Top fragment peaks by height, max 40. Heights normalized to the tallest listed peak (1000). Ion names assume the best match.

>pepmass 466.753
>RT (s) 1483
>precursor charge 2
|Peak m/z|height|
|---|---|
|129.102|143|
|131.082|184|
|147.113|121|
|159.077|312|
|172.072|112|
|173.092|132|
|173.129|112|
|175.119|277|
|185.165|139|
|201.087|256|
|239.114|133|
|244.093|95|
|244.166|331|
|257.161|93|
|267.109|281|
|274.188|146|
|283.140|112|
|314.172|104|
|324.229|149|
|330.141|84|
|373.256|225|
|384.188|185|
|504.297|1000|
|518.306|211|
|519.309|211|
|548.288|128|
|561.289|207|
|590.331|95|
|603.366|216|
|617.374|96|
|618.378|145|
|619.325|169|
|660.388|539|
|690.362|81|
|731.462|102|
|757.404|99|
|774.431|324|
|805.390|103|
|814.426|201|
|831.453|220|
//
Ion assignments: 175.119: y1 | 274.188: y2 | 373.256: y3 | 504.297: y4 | 603.366: y5 | 660.388: y6 | 774.431: y7 | 831.453: y8 | 159.077: b2 | 330.141: b4 | 257.161: y2-NH3 | 757.404: y7-NH3 | 814.426: y8-NH3 | 131.082: a2 | 172.072: int(GN)
Interpretation: TGNGVMVVR, probability 99%
Elemental formula: C38H69N13O12S; Calculated mass: 931.4909 Da; Matched intensity: 51%; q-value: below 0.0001; Protein's organism: Sulfurospirillum multivorans; Precursor neutral mass: 931.491 Da

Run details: The study covers Sulfurospirillum multivorans and Sulfurospirillum cavolei NBRC 109482. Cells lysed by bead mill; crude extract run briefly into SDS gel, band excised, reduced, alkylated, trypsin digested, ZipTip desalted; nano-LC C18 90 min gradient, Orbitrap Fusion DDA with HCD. Experimental condition: material: cells; extract: crude extract, short SDS gel cleanup. The protease here was trypsin. Which instrument and fragmentation? Orbitrap Fusion and HCD.